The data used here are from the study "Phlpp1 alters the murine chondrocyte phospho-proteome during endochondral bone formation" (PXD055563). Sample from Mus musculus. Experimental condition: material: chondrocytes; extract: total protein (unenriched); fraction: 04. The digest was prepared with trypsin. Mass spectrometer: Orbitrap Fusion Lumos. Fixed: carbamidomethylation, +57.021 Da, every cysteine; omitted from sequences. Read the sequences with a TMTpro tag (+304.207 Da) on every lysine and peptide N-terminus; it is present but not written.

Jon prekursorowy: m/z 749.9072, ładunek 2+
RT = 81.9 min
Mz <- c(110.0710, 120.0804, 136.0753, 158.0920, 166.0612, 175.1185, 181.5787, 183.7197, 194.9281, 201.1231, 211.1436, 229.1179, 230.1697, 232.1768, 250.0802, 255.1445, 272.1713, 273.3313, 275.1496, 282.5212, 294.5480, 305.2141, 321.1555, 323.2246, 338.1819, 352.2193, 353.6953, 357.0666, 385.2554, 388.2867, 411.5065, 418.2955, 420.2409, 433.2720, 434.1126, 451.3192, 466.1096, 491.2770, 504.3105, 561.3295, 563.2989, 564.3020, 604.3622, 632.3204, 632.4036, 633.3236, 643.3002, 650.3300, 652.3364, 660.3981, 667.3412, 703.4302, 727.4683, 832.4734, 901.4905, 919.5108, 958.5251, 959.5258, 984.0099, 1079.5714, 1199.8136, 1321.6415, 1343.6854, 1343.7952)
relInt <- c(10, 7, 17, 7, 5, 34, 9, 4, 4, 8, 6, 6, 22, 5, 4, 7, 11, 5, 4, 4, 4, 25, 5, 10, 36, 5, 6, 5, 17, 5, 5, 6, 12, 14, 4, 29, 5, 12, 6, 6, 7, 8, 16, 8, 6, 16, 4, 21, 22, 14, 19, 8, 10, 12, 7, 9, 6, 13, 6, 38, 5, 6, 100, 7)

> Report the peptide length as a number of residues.
Peptide length = 10 residues.

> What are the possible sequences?
DAIVESIEYR (0.99)

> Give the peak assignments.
{"136.0753": "Imm-Y", "158.0920": "y1-NH3", "175.1185": "y1", "305.2141": "tag ion", "321.1555": "y2-NH3", "338.1819": "y2", "420.2409": "b1", "491.2770": "b2", "604.3622": "b3", "667.3412": "y5", "703.4302": "b4", "832.4734": "b5", "901.4905": "b6-H2O", "919.5108": "b6", "1079.5714": "y9"}

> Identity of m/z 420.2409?
You are looking at b1 at m/z 420.2409, which corresponds to the first residue (D), charge 1+.

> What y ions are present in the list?
y1, y2, y5 and y9.